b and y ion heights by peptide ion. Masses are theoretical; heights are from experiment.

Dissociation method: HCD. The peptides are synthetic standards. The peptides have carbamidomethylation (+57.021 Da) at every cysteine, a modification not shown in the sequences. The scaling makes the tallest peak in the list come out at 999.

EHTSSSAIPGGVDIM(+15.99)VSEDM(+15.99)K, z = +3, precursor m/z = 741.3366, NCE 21
147.113 20 y1
294.148 30 y2
407.190 20 b8++
409.175 20 y3
455.717 10 b9++
492.722 20 y8++
538.218 20 y4
550.236 40 y9++
562.273 10 b12++
619.786 30 b13++
625.250 100 y5
628.281 10 y11++
629.253 10 b6
676.328 10 b14++
700.290 120 b7
705.318 999 y13++
724.318 70 y6
749.846 50 b15++
761.860 30 y14++
799.380 50 b16++
813.374 450 b8
871.354 80 y7
907.417 30 b18++
967.448 20 b10
984.438 30 y8
1024.469 30 b11
1099.465 70 y9
1123.538 20 b12
1238.565 20 b13
1255.554 10 y11
1312.576 30 y12
1409.629 70 y13

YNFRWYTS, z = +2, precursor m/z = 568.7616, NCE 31
106.050 380 y1
207.098 809 y2
278.114 360 b2
581.283 360 b4
712.341 310 y5
767.362 559 b5
859.410 999 y6
930.426 699 b6
973.453 659 y7
1031.473 190 b7

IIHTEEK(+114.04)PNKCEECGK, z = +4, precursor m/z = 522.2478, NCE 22
227.175 70 b2
362.187 10 b6++
364.165 20 y3
364.234 40 b3
374.495 80 y9+++
391.644 30 y6++
455.208 80 y10+++
455.691 10 y7++
483.256 400 b7++
488.914 20 b11+++
493.208 30 y4
498.222 30 y11+++
512.713 20 y8++
531.783 10 b8++
531.928 30 b12+++
561.239 999 y9++
574.919 80 y13+++
594.325 30 b5
620.605 639 y14+++
622.250 30 y5
647.293 10 b15+++
652.852 10 b10++
658.300 340 y15+++
682.308 50 y10++
723.367 50 b6
746.830 20 y11++
782.281 20 y6
861.875 30 y13++
965.505 30 b7

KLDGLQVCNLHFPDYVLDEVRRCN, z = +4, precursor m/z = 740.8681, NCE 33
133.061 40 y1
242.186 90 b2
328.192 30 b6++
352.685 130 y5++
357.213 110 b3
377.727 10 b7++
417.206 250 y6++
449.193 30 y3
474.719 20 y7++
512.581 20 y12+++
514.763 20 b9++
527.319 50 b5
531.261 20 y8++
571.305 20 b10++
607.290 80 y14+++
639.835 140 b11++
655.377 70 b6
662.327 330 y10++
704.362 30 y5
713.369 60 b12++
719.841 60 y11++
736.342 80 y17+++
754.446 70 b7
768.367 999 y12++
769.365 350 y18+++
812.051 30 y19+++
819.409 20 b14++
833.405 140 y6
841.901 460 y13++
849.746 20 y20+++
868.753 90 y21+++
907.095 120 y22+++
910.431 300 y14++
914.476 20 b8
944.790 70 y23+++
950.475 10 b16++
966.973 40 y15++
1023.994 70 y16++
1028.519 60 b9
1104.010 120 y17++
1141.603 90 b10
1153.544 70 y18++
1217.573 30 y19++

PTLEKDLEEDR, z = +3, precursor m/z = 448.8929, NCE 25
175.119 90 y1
199.108 150 b2
290.146 100 y2
312.192 20 b3
331.161 20 y5++
342.682 100 b6++
399.224 60 b7++
419.188 170 y3
441.234 60 b4
452.722 180 y7++
463.745 20 b8++
517.243 160 y8++
548.231 250 y4
569.329 20 b5
573.786 589 y9++
585.780 20 b10++
624.309 999 y10++
661.315 130 y5
684.356 30 b6
776.342 150 y6
904.437 60 y7
1033.480 50 y8

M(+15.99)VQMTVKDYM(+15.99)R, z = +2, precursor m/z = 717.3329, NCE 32
175.119 783 y1
247.111 621 b2
375.170 999 b3
485.218 486 y3
506.210 189 b4
530.252 243 y8++
594.281 567 y9++
600.245 432 y4
643.815 162 y10++
728.340 540 y5
827.408 405 y6
928.456 810 y7
949.448 162 b8
1059.496 918 y8
1187.555 648 y9

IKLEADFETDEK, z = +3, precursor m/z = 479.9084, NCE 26
147.113 100 y1
242.186 140 b2
246.619 70 y4++
276.155 350 y2
278.179 20 b5++
335.692 190 b6++
355.270 30 b3
384.674 190 y6++
391.182 160 y3
409.226 50 b7++
473.748 40 b8++
484.313 70 b4
492.230 999 y4
555.350 90 b5
598.770 20 y10++
621.273 729 y5
662.817 230 y11++
670.377 659 b6
768.341 310 y6
817.445 240 b7
883.368 70 y7
946.488 40 b8
954.405 60 y8
1083.448 30 y9

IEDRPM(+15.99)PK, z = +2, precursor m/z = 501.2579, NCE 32
147.113 140 y1
243.134 350 b2
244.166 709 y2
322.681 390 y5++
379.679 270 b6++
380.195 929 y6++
444.716 320 y7++
488.254 220 y4
514.262 280 b4
758.350 999 b6
759.382 819 y6
888.424 989 y7